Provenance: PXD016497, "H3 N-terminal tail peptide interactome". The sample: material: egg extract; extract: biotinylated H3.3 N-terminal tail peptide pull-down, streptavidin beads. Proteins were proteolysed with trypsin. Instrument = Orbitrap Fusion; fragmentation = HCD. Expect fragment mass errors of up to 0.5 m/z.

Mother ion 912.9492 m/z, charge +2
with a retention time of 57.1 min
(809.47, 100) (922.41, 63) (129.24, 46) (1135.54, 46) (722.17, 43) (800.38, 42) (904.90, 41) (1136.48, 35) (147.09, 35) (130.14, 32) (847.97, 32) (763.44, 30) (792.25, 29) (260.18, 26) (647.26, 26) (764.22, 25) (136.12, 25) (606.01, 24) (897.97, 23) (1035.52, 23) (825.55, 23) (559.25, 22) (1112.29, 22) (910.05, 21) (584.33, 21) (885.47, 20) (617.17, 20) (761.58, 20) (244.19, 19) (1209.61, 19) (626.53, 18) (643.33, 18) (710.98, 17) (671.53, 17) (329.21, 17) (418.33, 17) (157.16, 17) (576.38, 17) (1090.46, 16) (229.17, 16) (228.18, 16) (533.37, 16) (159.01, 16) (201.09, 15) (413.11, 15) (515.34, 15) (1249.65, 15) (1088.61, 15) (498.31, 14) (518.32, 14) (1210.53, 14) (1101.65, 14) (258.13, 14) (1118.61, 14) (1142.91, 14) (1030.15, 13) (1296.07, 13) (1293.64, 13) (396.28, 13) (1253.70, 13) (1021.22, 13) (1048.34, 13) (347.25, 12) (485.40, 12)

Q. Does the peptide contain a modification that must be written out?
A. No modifications to list.

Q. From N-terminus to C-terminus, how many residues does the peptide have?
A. Its length is 15 residues.

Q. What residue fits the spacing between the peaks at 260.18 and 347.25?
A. The spacing comes out at 87.07. That corresponds to serine (S), residue mass 87.03.

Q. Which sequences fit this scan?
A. AINNYNPKDFDWSLK - 99%

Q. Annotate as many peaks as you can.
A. {"y1": 147.09, "y2": 260.18, "y3": 347.25, "y4": 533.37, "y9": 1135.54, "y10": 1249.65, "b4": 413.11, "b5": 576.38, "y1-H2O": 129.24, "y3-H2O": 329.21, "y4-H2O": 515.34, "y9-NH3": 1118.61, "b4-NH3": 396.28, "b5-NH3": 559.25, "a2": 157.16, "precursor-NH3²⁺": 904.90, "imm Y": 136.12, "imm W": 159.01, "y9+i": 1136.48}